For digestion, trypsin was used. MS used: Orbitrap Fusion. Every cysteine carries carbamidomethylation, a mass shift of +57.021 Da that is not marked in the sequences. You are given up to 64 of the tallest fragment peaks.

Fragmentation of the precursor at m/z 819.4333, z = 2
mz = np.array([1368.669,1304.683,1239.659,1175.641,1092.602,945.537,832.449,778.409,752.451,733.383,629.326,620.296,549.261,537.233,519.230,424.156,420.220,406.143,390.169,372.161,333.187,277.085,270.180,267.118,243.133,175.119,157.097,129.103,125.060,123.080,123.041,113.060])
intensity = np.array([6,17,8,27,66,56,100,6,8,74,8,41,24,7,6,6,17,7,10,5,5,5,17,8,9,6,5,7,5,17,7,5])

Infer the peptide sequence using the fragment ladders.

The precursor's neutral mass is 1636.852 Da, given m/z 819.4333 and charge 2+.

y ladder, starting at 19.018 for water plus a proton, read from the C-terminus:
y1 175.119: +156.101 = R
y3 333.187: +158.068 = tentatively A + S, or G + T, order unknown
y4 420.220: +87.033 = S
y5 549.261: +129.041 = E
y6 620.296: +71.035 = A
y7 733.383: +113.087 = L/I
y8 832.449: +99.066 = V
y9 945.537: +113.088 = L/I
y10 1092.602: +147.065 = F
y12 1368.669: +276.067 = tentatively E + M(+15.99), order unknown
Taking the last y ion from MH+ leaves 269.19 = tentatively L/I + R, order unknown

From a start of one proton (1.007), the b ions read from the N-terminal end:
b? 157.097: +156.090 = tentatively R, or G + V, order unknown
b? 270.180: +113.083 = L/I

Combined: [156.090]L[276.067]FLVLAES[158.068]R. These steps give only the mass of each gap. Each L may be isoleucine.

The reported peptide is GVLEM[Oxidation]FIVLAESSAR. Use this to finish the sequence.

Gap 156.090 -> GV (156.090)
Gap 276.067 -> EM[Oxidation] (276.078)
Gap 158.068 -> SA (158.069)
Calculated mass 1636.849 Da; observed 1636.852 Da.

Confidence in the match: 99%
Fragment ions:
a2	129.103
b2	157.097
y1	175.119
int. LE	243.133
b3	270.180
int. EM[Oxidation]	277.085
y3	333.187
int. LEM[Oxidation]-H2O	372.161
int. LEM[Oxidation]	390.169
int. EM[Oxidation]F-H2O	406.143
y4	420.220
int. EM[Oxidation]F	424.156
int. LEM[Oxidation]F	537.233
y5	549.261
y6	620.296
b6-CH4SO	629.326
y7	733.383
y8	832.449
y9	945.537
y10	1092.602
y11-CH4SO	1175.641
y12-CH4SO	1304.683
y12	1368.669